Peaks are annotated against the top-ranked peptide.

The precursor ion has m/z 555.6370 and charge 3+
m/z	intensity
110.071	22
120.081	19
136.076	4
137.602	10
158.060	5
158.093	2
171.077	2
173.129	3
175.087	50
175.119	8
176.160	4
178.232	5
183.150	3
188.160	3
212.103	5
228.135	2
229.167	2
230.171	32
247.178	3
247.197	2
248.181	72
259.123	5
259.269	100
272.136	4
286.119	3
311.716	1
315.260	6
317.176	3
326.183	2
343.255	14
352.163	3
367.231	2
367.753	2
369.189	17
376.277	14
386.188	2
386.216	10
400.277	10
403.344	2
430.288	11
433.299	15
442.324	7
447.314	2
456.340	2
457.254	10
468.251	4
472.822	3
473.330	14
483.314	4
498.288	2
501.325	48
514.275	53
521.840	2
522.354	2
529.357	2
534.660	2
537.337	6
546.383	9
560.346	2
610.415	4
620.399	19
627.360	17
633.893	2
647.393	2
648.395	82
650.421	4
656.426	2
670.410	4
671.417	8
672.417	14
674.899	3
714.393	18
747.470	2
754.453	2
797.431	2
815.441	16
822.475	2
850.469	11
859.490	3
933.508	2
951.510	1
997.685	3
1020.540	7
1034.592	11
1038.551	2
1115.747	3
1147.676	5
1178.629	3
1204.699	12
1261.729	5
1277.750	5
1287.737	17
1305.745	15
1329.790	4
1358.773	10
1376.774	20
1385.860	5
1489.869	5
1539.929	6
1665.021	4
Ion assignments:
120.081: imm F
158.093: y(1)-NH3
175.119: y(1)
230.171: whole tag
272.136: y(2)-NH3
315.260: a(1)
343.255: b(1)
369.189: y(3)-NH3
386.216: y(3)
430.288: b(2)
457.254: y(4)
473.330: a(3)
483.314: b(3)-H2O
501.325: b(3)
514.275: y(5)
620.399: a(4)
627.360: y(6)
648.395: b(4)
714.393: y(7)
797.431: y(8)-H2O
815.441: y(8)
822.475: a(5)
850.469: b(5)
933.508: b(6)-H2O
951.510: b(6)
1020.540: b(7)-H2O
1038.551: b(7)
Possible identities:
1. (tmt)-LSAFW(ox)TSLGAPNR - 90%
PTMs: a TMT 6/10/11-plex tag on the N-terminus and oxidation on W5 | Formula: C73[13C]4H118N19[15N]O21 | Share of listed intensity explained: 42% | Observed mass: 1663.889 Da | Order taken from the database: P11-N12

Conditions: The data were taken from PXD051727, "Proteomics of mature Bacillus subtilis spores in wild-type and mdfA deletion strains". In terms of species, the sample is from Bacillus subtilis PY79. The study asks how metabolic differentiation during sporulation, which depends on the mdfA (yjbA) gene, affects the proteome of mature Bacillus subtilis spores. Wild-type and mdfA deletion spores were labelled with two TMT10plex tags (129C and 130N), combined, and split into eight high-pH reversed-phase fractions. Sample conditions: strain: PY79; material: mature spores; extract: high pH reversed-phase peptide fraction; fraction: 8. The protein sample was treated with trypsin for digestion. Instrument = Orbitrap Fusion.